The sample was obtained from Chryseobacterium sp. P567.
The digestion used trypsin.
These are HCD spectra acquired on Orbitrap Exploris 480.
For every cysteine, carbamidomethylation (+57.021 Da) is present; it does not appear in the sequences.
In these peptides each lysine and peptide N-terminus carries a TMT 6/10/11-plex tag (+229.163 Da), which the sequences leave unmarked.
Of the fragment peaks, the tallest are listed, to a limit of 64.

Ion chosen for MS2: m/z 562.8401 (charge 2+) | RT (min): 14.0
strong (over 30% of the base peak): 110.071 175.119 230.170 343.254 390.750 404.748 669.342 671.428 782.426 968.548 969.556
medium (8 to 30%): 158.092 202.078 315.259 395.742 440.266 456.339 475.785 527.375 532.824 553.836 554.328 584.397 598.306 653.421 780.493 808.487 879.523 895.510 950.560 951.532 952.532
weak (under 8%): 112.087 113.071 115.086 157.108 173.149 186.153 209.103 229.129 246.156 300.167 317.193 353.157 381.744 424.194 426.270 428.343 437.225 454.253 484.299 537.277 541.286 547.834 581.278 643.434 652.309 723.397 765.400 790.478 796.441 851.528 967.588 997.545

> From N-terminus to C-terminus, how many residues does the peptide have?
A total of 9 residues.

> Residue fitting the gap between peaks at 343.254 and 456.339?
The separation is 113.085, consistent with leucine or isoleucine (L/I) at residue mass 113.084.

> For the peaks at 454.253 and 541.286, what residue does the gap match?
Here the gap is 87.033, a match for serine (S) with its residue mass of 87.032.

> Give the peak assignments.
y1 175.119, y2 246.156, y3 317.193, y4 454.253, y5 541.286, y6 598.306, y7 669.342, y8 782.426, b1 343.254, b2 456.339, b3 527.375, b4 584.397, b5 671.428, b6 808.487, b6²⁺ 404.748, b7 879.523, b7²⁺ 440.266, b8 950.560, b8²⁺ 475.785, y1-H2O 157.108, y1-NH3 158.092, y2-NH3 229.129, y3-NH3 300.167, y4-NH3 437.225, y6-NH3 581.278, y8-NH3 765.400, b5-H2O 653.421, b6-H2O 790.478, b6-H2O²⁺ 395.742, a1 315.259, a2 428.343, a5 643.434, a6 780.493, a7 851.528, prec-H2O²⁺ 553.836, prec-NH3²⁺ 554.328, int HA 209.103, int AGSH 353.157, H immonium 110.071, R-NH3 immonium 112.087, tag ion 230.170

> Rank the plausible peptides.
LIAGSHAAR, 99%

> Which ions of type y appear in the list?
y1, y2, y3, y4, y5, y6, y7 and y8.

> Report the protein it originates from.
Universal stress protein (EU348_21840, A0A411DTN8, Chryseobacterium indologenes), residues 263 to 271.